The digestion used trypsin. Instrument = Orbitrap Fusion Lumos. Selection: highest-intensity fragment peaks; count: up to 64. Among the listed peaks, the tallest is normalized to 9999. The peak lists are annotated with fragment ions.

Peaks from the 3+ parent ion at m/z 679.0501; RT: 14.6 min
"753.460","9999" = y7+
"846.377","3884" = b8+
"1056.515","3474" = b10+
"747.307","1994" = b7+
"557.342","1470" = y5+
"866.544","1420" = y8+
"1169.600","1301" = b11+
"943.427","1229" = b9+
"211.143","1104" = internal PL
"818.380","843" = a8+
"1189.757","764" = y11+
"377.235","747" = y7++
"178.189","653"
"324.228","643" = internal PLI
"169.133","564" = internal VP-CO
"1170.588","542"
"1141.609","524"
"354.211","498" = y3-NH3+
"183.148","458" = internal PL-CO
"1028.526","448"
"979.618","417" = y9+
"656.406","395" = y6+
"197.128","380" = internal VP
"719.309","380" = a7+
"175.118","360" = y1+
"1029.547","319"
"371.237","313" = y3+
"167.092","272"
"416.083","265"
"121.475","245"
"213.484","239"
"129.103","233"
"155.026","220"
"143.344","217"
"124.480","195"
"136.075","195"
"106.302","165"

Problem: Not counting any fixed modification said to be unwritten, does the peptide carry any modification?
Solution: None to report.

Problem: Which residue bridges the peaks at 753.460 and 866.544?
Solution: A residue mass of 113.084, that of leucine or isoleucine (L/I), matches the observed gap of 113.084.

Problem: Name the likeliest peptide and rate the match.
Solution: AREDSGMVPLIIPVSVPVR
Match probability: 0.99

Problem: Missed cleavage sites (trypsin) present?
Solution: After R2; 1 in total.

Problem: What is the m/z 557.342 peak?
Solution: The peak at m/z 557.342 is the ion y5+, which here means the last 5 residues (SVPVR), charge 1+.

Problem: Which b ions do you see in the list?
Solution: b7, b8, b9, b10 and b11.

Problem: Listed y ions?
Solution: y1, y3, y5, y6, y7, y8, y9 and y11.